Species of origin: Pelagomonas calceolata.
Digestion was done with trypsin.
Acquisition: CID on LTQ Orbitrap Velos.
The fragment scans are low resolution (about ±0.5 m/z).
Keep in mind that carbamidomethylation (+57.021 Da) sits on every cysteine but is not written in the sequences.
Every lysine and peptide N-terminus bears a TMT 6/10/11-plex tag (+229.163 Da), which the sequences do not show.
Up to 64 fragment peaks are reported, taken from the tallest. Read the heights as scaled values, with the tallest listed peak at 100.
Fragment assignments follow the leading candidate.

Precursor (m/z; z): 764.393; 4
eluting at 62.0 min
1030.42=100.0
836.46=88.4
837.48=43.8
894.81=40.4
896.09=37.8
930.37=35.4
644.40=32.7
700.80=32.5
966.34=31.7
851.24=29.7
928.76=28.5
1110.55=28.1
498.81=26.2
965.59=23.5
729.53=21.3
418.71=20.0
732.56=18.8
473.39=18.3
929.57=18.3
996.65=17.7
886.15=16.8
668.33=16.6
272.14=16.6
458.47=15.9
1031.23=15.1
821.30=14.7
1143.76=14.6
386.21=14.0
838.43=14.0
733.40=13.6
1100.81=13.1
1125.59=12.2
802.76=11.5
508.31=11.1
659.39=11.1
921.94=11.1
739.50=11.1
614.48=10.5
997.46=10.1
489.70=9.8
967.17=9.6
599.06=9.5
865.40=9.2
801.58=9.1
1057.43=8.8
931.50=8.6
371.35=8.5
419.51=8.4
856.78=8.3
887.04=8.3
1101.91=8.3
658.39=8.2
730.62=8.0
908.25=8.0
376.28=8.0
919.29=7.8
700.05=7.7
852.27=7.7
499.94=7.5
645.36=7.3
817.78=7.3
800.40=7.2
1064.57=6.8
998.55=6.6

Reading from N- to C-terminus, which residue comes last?
Arginine, R.

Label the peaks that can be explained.
m/z 272.14: y2
m/z 371.35: y3
m/z 508.31: y4
m/z 668.33: y5
m/z 836.46: y7
m/z 418.71: y7^2
m/z 996.65: y8
m/z 498.81: y8^2
m/z 1125.59: y9
m/z 599.06: y10^2
m/z 458.47: b2
m/z 644.40: b4
m/z 700.80: b9^2
m/z 851.24: b11^2
m/z 894.81: b12^2
m/z 930.37: b13^2
m/z 965.59: b14^2
m/z 1030.42: b15^2
m/z 1110.55: b16^2
m/z 928.76: b21^3
m/z 739.50: y6 or b5-H2O
m/z 645.36: b4 M+1
m/z 837.48: y7 M+1
m/z 997.46: y8 M+1

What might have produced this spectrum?
LDEGIVSVKDWSAAECPACHVPR
Confidence: 99%

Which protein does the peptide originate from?
Uncharacterized protein (PECAL_3P09100, A0A8J2SFI4), residues 238 to 260.

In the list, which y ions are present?
y2, y3, y4, y5, y7, y8, y9 and y10.

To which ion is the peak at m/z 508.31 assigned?
The peak at m/z 508.31 belongs to y4, i.e. the last 4 residues (HVPR), charge 1+.